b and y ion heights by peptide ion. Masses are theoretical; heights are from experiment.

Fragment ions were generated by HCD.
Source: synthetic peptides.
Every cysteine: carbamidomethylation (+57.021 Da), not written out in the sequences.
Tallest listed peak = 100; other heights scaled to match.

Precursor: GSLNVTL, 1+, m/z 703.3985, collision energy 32
233.15(35) (y_2)
258.14(19) (b_3)
372.19(98) (b_4)
471.26(100) (b_5)
572.30(27) (b_6)

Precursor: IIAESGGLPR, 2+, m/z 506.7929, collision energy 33
175.12(1) (y_1)
227.18(27) (b_2)
272.17(6) (y_2)
298.21(6) (b_3)
427.26(1) (b_4)
442.28(3) (y_4)
450.25(8) (y_9++)
499.30(10) (y_5)
586.33(28) (y_6)
715.37(18) (y_7)
786.41(100) (y_8)
899.49(8) (y_9)

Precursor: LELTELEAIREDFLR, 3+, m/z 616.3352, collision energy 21
243.13(48) (b_2)
356.22(7) (b_3)
418.22(1) (y_6++)
457.27(2) (b_4)
510.29(2) (y_8++)
574.81(4) (y_9++)
586.31(1) (b_5)
631.35(9) (y_10++)
695.87(14) (y_11++)
746.39(38) (y_12++)
802.94(100) (y_13++)
867.46(12) (y_14++)

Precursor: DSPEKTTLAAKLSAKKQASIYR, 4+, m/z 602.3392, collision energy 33
175.12(54) (y_1)
203.07(26) (b_2)
338.18(17) (y_2)
433.25(14) (y_7++)
464.95(9) (y_12+++)
488.63(9) (y_13+++)
497.30(17) (y_8++)
512.31(9) (y_14+++)
532.81(11) (y_9++)
538.30(29) (y_4)
576.33(86) (y_10++)
609.34(71) (y_5)
617.37(6) (y_17+++)
632.87(100) (y_11++)
658.30(9) (b_6)
660.07(34) (y_18+++)
696.92(34) (y_12++)
703.08(17) (y_19+++)
707.38(37) (b_14++)
732.44(49) (y_13++)
735.43(43) (y_20+++)
737.39(69) (y_6)
767.96(23) (y_14++)
824.50(29) (y_15++)
865.49(23) (y_7)
872.44(9) (b_8)
875.02(9) (y_16++)
925.55(14) (y_17++)
943.47(9) (b_9)
989.59(9) (y_18++)
1151.65(6) (y_10)

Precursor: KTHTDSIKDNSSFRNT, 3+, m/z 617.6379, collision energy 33
120.07(17) (y_1)
230.15(20) (b_2)
335.66(7) (b_6++)
356.17(2) (y_6++)
367.21(15) (b_3)
390.21(12) (y_3)
392.20(5) (b_7++)
456.25(15) (b_8++)
468.26(7) (b_4)
513.76(39) (b_9++)
534.76(59) (y_9++)
537.28(32) (y_4)
570.79(12) (b_10++)
583.28(24) (b_5)
591.30(17) (y_10++)
614.30(7) (b_11++)
624.31(76) (y_5)
634.82(37) (y_11++)
670.32(22) (b_6)
692.33(29) (y_12++)
711.34(73) (y_6)
742.85(85) (y_13++)
783.40(49) (b_7)
811.38(85) (y_14++)
825.38(73) (y_7)
861.91(78) (y_15++)
866.42(5) (b_15++)
940.41(100) (y_8)
1068.51(20) (y_9)
1268.62(5) (y_11)
1383.65(5) (y_12)

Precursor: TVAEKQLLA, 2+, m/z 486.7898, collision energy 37
201.12(100) (b_2)
203.14(24) (y_2)
272.16(13) (b_3)
329.18(27) (b_6++)
401.20(12) (b_4)
442.27(14) (b_8++)
444.28(6) (y_4)
529.30(11) (b_5)
572.38(21) (y_5)
657.36(38) (b_6)
701.42(5) (y_6)
770.44(22) (b_7)
772.46(18) (y_7)

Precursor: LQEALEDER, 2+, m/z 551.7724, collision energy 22
175.12(2) (y_1)
242.15(62) (b_2)
304.16(11) (y_2)
371.19(15) (b_3)
419.19(5) (y_3)
442.23(8) (b_4)
495.23(14) (y_8++)
548.23(16) (y_4)
555.31(5) (b_5)
661.32(16) (y_5)
684.36(2) (b_6)
732.35(27) (y_6)
799.38(4) (b_7)
861.39(100) (y_7)
989.45(3) (y_8)

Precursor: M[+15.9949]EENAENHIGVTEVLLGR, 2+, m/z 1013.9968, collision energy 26
175.12(4) (y_1)
232.14(24) (y_2)
345.22(16) (y_3)
458.31(18) (y_4)
520.17(6) (b_4)
557.38(9) (y_5)
591.21(10) (b_5)
686.42(4) (y_6)
720.25(11) (b_6)
754.41(6) (y_14++)
787.47(24) (y_7)
811.44(22) (y_15++)
834.29(5) (b_7)
875.96(25) (y_16++)
886.54(10) (y_8)
940.48(3) (y_17++)
943.56(100) (y_9)
971.35(26) (b_8)
1056.64(29) (y_10)
1084.44(41) (b_9)
1193.70(23) (y_11)
1240.53(10) (b_11)
1307.74(18) (y_12)
1436.79(5) (y_13)
1682.77(3) (b_15)